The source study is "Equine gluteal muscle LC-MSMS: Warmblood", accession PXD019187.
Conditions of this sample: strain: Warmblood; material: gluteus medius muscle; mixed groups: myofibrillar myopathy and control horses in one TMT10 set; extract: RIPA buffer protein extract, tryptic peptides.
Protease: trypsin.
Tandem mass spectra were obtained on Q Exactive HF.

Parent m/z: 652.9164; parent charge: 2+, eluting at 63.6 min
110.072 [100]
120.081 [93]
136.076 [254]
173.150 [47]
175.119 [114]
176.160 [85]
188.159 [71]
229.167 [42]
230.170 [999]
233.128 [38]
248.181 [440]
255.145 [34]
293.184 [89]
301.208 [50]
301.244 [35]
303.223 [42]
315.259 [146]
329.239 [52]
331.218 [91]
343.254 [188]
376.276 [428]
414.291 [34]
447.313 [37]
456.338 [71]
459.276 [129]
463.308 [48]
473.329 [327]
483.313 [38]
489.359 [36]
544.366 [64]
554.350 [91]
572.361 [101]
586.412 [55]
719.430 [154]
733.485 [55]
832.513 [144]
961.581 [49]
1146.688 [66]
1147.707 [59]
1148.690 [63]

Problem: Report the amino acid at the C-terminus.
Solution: K = lysine.

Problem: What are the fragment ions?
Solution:
376.276	y1 +K[TMT6plex]
473.329	y2 +P
586.412	y3 +L
733.485	y4 +F
331.218	b1 +[TMT6plex]-T
459.276	b2 +Q
572.361	b3 +I
719.430	b4 +F
832.513	b5 +L
554.350	b3-H2O
303.223	a1
544.366	a3
120.081	immonium F
230.170	whole tag

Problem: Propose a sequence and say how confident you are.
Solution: [TMT6plex]-TQIFLPK[TMT6plex]
Posterior probability: 99%
Alternative assignments: -

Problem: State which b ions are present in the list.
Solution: b1, b2, b3, b4 and b5.